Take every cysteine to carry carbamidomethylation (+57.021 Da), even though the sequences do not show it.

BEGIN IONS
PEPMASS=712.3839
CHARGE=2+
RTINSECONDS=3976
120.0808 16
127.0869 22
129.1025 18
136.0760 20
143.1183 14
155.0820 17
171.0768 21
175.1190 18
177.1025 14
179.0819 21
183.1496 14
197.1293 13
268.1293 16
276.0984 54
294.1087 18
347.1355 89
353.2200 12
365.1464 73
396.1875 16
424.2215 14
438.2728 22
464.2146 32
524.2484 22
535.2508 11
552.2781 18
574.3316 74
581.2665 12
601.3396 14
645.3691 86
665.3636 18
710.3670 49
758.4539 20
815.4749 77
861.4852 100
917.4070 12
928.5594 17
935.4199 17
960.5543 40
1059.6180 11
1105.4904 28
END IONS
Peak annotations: 424.2215 -> y3 +YNK, 552.2781 -> y4 +Q, 665.3636 -> y5 +I, 861.4852 -> y7 +PV, 960.5543 -> y8 +V, 1059.6180 -> y9 +V, 294.1087 -> b2 +[Carbamyl]-YS, 365.1464 -> b3 +A, 464.2146 -> b4 +V, 129.1025 -> y1-H2O, 535.2508 -> y4-NH3, 276.0984 -> b2-H2O, 347.1355 -> b3-H2O, 179.0819 -> a1, 197.1293 -> internal VP, 438.2728 -> internal PVIQ, 601.3396 -> internal PVIQY, 136.0760 -> immonium Y
Top hit: [Carbamyl]-YSAVVPVIQYNK 85%; alternatively something unlisted 15%
Monoisotopic mass: 1422.7507 Da
Precursor error: +1.8 ppm
Bond coverage: 7 of 11
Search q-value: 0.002
Observed mass: 1422.753 Da

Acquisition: Cleavage enzyme: trypsin. Instrument for these spectra: LTQ Orbitrap Velos.